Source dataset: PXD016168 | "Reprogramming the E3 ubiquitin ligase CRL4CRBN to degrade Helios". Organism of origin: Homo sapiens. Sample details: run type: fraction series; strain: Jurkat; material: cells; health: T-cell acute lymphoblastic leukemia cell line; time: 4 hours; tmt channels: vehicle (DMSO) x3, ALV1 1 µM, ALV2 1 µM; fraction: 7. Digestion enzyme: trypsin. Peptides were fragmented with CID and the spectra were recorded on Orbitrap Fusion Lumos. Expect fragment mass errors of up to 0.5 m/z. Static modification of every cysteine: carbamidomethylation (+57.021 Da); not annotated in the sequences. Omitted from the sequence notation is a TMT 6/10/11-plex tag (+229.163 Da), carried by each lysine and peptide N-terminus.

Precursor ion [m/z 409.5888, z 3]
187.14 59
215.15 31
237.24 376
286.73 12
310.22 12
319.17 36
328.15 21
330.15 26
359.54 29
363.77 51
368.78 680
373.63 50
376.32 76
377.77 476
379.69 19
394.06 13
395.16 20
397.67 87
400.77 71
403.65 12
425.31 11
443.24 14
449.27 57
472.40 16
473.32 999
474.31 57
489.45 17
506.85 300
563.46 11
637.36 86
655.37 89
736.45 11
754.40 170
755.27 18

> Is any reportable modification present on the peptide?
Nope.

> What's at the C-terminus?
That is lysine (K).

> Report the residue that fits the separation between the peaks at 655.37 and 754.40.
A gap of 99.03 fits valine (V), residue mass 99.07.

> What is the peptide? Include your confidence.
{"GPPSSVPK": 0.99}

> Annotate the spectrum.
{"y2+": 473.32, "b6-H2O++": 368.78, "b6++": 377.77, "y2++": 237.24, "b6+": 754.40, "b5+": 655.37, "b5-H2O+": 637.36, "y1+": 376.32, "y2+ isotope": 474.31, "y5++": 373.63, "b5-H2O++": 319.17, "y4++": 330.15, "b5++": 328.15, "b6+ isotope": 755.27}

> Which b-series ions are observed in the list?
b5 and b6.

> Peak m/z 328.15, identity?
The ion b5++ gives the peak at m/z 328.15; it corresponds to the first 5 residues (GPPSS), charge 2+.